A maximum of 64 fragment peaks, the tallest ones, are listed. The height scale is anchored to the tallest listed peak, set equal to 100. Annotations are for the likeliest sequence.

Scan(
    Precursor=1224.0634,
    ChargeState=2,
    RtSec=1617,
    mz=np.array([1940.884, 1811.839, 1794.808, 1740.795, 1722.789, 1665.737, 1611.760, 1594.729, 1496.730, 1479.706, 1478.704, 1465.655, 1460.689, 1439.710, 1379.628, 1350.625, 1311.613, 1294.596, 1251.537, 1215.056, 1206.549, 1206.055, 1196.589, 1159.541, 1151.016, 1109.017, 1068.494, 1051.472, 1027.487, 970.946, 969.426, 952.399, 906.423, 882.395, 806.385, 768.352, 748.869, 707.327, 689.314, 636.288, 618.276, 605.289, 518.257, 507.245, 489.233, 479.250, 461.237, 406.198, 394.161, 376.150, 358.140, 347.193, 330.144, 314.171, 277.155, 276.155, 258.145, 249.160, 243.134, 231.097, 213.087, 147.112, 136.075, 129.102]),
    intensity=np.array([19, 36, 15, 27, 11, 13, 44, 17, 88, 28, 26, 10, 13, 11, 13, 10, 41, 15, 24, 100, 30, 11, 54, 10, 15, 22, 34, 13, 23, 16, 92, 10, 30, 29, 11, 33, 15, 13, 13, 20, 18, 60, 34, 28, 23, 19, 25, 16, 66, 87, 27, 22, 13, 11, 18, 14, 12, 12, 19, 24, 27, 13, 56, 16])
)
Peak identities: 129.102 (y1-H2O), 136.075 (Y immonium), 147.112 (y1), 213.087 (b2-H2O), 231.097 (b2), 243.134 (internal LE), 249.160 (internal YL-CO), 258.145 (y2-H2O), 276.155 (y2), 277.155 (internal YL), 314.171 (internal LEA), 347.193 (y3), 376.150 (b3-H2O), 394.161 (b3), 406.198 (internal YLE), 461.237 (y4), 479.250 (a4), 489.233 (b4-H2O), 507.245 (b4), 518.257 (y5), 605.289 (y6), 618.276 (b5-H2O), 636.288 (b5), 689.314 (b6-H2O), 707.327 (b6), 748.869 (y14(2+)), 768.352 (y7), 806.385 (y15(2+)), 882.395 (y8), 906.423 (y17(2+)), 952.399 (y9-NH3), 969.426 (y9), 970.946 (y18(2+)), 1027.487 (y19(2+)), 1051.472 (y10-NH3), 1068.494 (y10), 1109.017 (y20(2+)), 1151.016 (b21(2+)), 1159.541 (y21(2+)), 1196.589 (y11), 1215.056 (prec-H2O(2+)), 1251.537 (b11), 1294.596 (y12-NH3), 1311.613 (y12), 1379.628 (b12), 1439.710 (y13), 1460.689 (b13-H2O), 1478.704 (b13), 1479.706 (y14-NH3), 1496.730 (y14), 1594.729 (y15-NH3), 1611.760 (y15), 1722.789 (y16-H2O), 1740.795 (y16), 1794.808 (y17-NH3), 1811.839 (y17), 1940.884 (y18)
Rank 1: ETYLEAEN(deam)GKDKVSNYSGNAEK
Confidence: confident, 99%
Calculated mass: 2446.1136 Da
Error: -0.5 ppm
Bonds covered: 21 of 21
Neutral mass: 2446.112 Da
Order taken from the database: none

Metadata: The origin of the sample is Prevotella intermedia ATCC 25611 = DSM 20706. The sample: strain: ATCC 25611. The peptides come from proteins digested with trypsin. Note that the instrument was Orbitrap Fusion Lumos.